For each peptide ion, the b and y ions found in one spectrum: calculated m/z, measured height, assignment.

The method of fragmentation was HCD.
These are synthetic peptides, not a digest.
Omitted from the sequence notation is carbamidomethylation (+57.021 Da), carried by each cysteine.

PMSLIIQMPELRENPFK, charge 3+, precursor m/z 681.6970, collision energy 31
147.113; 358 (y1)
229.101; 448 (b2)
294.181; 79 (y2)
316.133; 303 (b3)
391.234; 125 (y3)
429.217; 262 (b4)
452.256; 67 (y7++)
542.301; 197 (b5)
565.304; 278 (y9++)
630.824; 172 (y10++)
694.853; 278 (y11++)
751.395; 729 (y12++)
807.937; 456 (y13++)
826.929; 119 (b14++)
864.479; 187 (y14++)
907.995; 1000 (y15++)
973.516; 330 (y16++)
1129.600; 560 (y9)
1260.641; 189 (y10)
1388.699; 153 (y11)

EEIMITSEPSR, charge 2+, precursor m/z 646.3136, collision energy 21
175.119; 8 (y1)
259.092; 229 (b2)
262.151; 8 (y2)
359.204; 227 (y3)
372.177; 250 (b3)
395.209; 17 (y7++)
460.729; 59 (y8++)
488.246; 115 (y4)
503.217; 213 (b4)
517.271; 100 (y9++)
575.278; 291 (y5)
581.792; 6 (y10++)
616.301; 170 (b5)
676.326; 1000 (y6)
717.349; 51 (b6)
789.410; 448 (y7)
804.381; 14 (b7)
920.451; 362 (y8)
933.423; 29 (b8)
1033.535; 154 (y9)

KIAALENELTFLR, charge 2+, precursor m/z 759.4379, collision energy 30
175.119; 122 (y1)
242.186; 132 (b2)
288.203; 42 (y2)
313.223; 107 (b3)
384.261; 95 (b4)
435.271; 84 (y3)
497.345; 122 (b5)
536.319; 116 (y4)
542.306; 3 (b10++)
567.811; 11 (y9++)
603.330; 6 (y10++)
626.387; 73 (b6)
638.848; 17 (y11++)
649.403; 147 (y5)
695.390; 22 (y12++)
740.430; 25 (b7)
778.446; 93 (y6)
869.473; 34 (b8)
892.489; 336 (y7)
982.557; 31 (b9)
1021.531; 526 (y8)
1083.604; 21 (b10)
1134.615; 408 (y9)
1205.652; 379 (y10)
1230.673; 13 (b11)
1276.690; 1000 (y11)
1343.757; 15 (b12)
1389.774; 224 (y12)

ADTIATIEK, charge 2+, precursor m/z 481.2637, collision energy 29
147.113; 74 (y1)
187.071; 252 (b2)
276.155; 124 (y2)
288.119; 192 (b3)
337.708; 38 (y6++)
388.232; 23 (y7++)
389.239; 87 (y3)
401.203; 19 (b4)
445.745; 1 (y8++)
490.287; 195 (y4)
561.324; 1000 (y5)
674.408; 314 (y6)
775.456; 343 (y7)
890.483; 85 (y8)

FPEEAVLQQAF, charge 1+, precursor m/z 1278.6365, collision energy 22
237.123; 9 (y2)
365.182; 28 (y3)
493.241; 52 (y4)
503.214; 21 (b4)
574.251; 95 (b5)
606.325; 99 (y5)
673.319; 557 (b6)
705.393; 72 (y6)
776.430; 57 (y7)
786.403; 562 (b7)
905.473; 49 (y8)
914.462; 725 (b8)
1034.515; 30 (y9)
1042.520; 841 (b9)
1113.557; 1000 (b10)
1131.568; 34 (y10)

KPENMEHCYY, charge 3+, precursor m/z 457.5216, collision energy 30
182.081; 1000 (y1)
226.155; 68 (b2)
345.145; 12 (y2)
355.198; 39 (b3)
433.695; 251 (b7++)
469.241; 102 (b4)
513.710; 791 (b8++)
600.281; 52 (b5)
729.324; 66 (b6)
866.383; 119 (b7)
1026.413; 18 (b8)

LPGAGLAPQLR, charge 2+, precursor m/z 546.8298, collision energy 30
175.119; 25 (y1)
211.144; 57 (b2)
268.166; 42 (b3)
288.203; 4 (y2)
292.679; 1 (y5++)
339.203; 53 (b4)
396.224; 91 (b5)
413.251; 4 (y8++)
416.262; 4 (y3)
441.761; 1 (y9++)
490.288; 1000 (y10++)
509.308; 26 (b6)
513.314; 226 (y4)
580.345; 28 (b7)
584.352; 223 (y5)
697.436; 66 (y6)
754.457; 230 (y7)
805.457; 7 (b9)
825.494; 88 (y8)
882.516; 344 (y9)
918.541; 4 (b10)
979.568; 50 (y10)

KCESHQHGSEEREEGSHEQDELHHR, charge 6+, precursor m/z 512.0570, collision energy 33
156.593; 131 (y2++)
175.119; 678 (y1)
225.122; 571 (y3++)
281.664; 545 (y4++)
312.178; 1000 (y2)
346.185; 203 (y5++)
400.855; 187 (y9+++)
403.699; 142 (y6++)
448.873; 120 (y11+++)
449.237; 696 (y3)
467.728; 140 (y7++)
532.249; 260 (y8++)
562.321; 169 (y4)
575.241; 616 (b14+++)
590.744; 158 (b10++)
623.259; 271 (b16+++)
629.949; 182 (y15+++)
642.266; 210 (b5)
701.974; 118 (y17+++)
720.981; 277 (y18+++)
766.667; 158 (y19+++)
792.988; 118 (b20+++)
806.390; 254 (y6)